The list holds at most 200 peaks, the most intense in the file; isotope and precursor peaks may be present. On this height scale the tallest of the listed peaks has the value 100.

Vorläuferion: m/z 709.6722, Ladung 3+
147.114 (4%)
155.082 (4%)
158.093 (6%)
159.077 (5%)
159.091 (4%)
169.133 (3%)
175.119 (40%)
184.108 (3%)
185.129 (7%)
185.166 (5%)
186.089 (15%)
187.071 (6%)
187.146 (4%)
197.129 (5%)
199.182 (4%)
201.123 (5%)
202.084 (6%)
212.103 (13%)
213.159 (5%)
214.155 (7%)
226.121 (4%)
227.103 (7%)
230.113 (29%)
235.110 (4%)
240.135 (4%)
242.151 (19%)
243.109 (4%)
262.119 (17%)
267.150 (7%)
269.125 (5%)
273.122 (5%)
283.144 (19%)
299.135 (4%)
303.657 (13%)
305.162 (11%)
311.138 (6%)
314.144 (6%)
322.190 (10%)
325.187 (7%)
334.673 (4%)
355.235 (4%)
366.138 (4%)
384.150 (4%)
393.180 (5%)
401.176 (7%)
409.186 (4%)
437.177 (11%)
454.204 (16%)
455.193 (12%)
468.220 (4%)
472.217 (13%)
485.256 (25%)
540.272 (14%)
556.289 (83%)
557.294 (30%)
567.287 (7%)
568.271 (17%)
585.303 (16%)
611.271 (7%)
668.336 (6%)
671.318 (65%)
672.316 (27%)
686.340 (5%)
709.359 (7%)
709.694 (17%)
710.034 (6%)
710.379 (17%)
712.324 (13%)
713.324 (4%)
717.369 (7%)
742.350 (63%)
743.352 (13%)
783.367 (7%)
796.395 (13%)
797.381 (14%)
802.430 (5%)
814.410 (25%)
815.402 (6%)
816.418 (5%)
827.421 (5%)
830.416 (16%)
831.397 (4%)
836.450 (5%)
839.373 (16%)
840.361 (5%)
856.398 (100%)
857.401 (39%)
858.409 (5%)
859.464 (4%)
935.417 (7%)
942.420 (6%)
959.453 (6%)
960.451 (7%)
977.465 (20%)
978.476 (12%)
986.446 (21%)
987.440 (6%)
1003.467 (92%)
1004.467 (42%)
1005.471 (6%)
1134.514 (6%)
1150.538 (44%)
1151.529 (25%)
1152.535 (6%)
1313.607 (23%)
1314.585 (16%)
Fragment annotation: 175.119 -> y1; 322.190 -> y2; 485.256 -> y3; 556.289 -> y4; 671.318 -> y5; 742.350 -> y6; 856.398 -> y7; 1003.467 -> y8; 1150.538 -> y9; 1313.607 -> y10; 314.144 -> b4; 401.176 -> b5; 472.217 -> b6; 585.303 -> b7; 686.340 -> b8; 814.410 -> b9; 977.465 -> b10; 158.093 -> y1-NH3; 305.162 -> y2-NH3; 468.220 -> y3-NH3; 839.373 -> y7-NH3; 986.446 -> y8-NH3; 712.324 -> y11-H2O++; 384.150 -> b5-NH3; 454.204 -> b6-H2O; 455.193 -> b6-NH3; 567.287 -> b7-H2O; 568.271 -> b7-NH3; 668.336 -> b8-H2O; 796.395 -> b9-H2O; 797.381 -> b9-NH3; 959.453 -> b10-H2O; 960.451 -> b10-NH3; 159.077 -> int. SA; 185.129 -> int. AI; 186.089 -> int. AN; 187.071 -> int. AD; 202.084 -> int. NS; 212.103 -> int. TQ-H2O; 230.113 -> int. TQ; 235.110 -> int. AY; 243.109 -> int. GAN; 262.119 -> int. FN; 273.122 -> int. ANS; 283.144 -> int. YF-CO; 311.138 -> int. YF; 393.180 -> int. TQY; 409.186 -> int. FFN; 557.294 -> y4 M+1; 672.316 -> y5 M+1; 743.352 -> y6 M+1; 857.401 -> y7 M+1; 858.409 -> y7 M+2; 978.476 -> b10 M+1; 1004.467 -> y8 M+1; 1005.471 -> y8 M+2
Call: AGANSAITQYFFNADAYFR
Estimated confidence: 99%
Not ruled out: nothing close
Precursor error: +4.2 ppm; Intensity explained: 76%; Cleavages seen: 15 of 18; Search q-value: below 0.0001; Observed mass: 2125.995 Da; Order taken from the database: A1-N4

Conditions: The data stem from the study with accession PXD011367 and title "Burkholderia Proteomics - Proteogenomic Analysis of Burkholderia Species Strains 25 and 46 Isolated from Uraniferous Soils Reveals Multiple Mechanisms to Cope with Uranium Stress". Taxon: Burkholderia sp. H5.7(2011). Two Burkholderia strains isolated from uranium-contaminated soil were grown in microcosms with or without uranyl nitrate to study how they cope with uranium stress. Cell proteomes from treated and untreated cultures at day 1, the time of maximum uranium depletion, were compared by label-free shotgun proteomics alongside genome sequencing. Conditions of this sample: strain: SRS-46; genome: SAMN08567954; material: cells; treatment: untreated (no uranium); dose: 0 µM uranium; time: 1 day; medium: 4 M medium with 0.04% yeast extract. The proteins had been digested by trypsin. Spectra from Q Exactive.